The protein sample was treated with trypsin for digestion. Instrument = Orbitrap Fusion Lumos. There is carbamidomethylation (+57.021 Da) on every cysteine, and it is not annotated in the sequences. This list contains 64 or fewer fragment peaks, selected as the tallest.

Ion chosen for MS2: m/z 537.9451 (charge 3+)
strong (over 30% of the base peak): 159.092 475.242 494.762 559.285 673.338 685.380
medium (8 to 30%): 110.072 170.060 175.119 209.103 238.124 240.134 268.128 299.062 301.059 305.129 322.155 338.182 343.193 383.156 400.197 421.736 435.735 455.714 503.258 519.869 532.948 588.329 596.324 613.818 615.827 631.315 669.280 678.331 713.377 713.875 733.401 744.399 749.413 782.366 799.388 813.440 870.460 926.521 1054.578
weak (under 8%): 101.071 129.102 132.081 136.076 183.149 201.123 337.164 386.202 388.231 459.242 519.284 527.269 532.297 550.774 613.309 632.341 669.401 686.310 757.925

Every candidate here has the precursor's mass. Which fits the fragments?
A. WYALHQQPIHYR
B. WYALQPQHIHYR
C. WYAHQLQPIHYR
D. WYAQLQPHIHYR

Option C. b and y ions that find a matching peak: 12 for A, 7 for B, 15 for C and 8 for D.

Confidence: 99%
Matched peaks: immonium Q = 101.07; immonium H = 110.07; immonium Y = 136.08; immonium W = 159.09; y1 = 175.12; AH internal = 209.10; y3²⁺ = 238.12; a2 = 322.16; AHQ internal = 337.16; y2 = 338.18; y5²⁺ = 343.19; b6²⁺ = 400.20; b7-NH3²⁺ = 455.71; y3 = 475.24; y8-NH3²⁺ = 519.28; y4 = 588.33; y9²⁺ = 596.32; b5-NH3 = 669.28; y5 = 685.38; b5 = 686.31; y11²⁺ = 713.38; y11²⁺ isotope = 713.88; b6-NH3 = 782.37; b6 = 799.39; y6 = 813.44; y7 = 926.52; y8 = 1054.58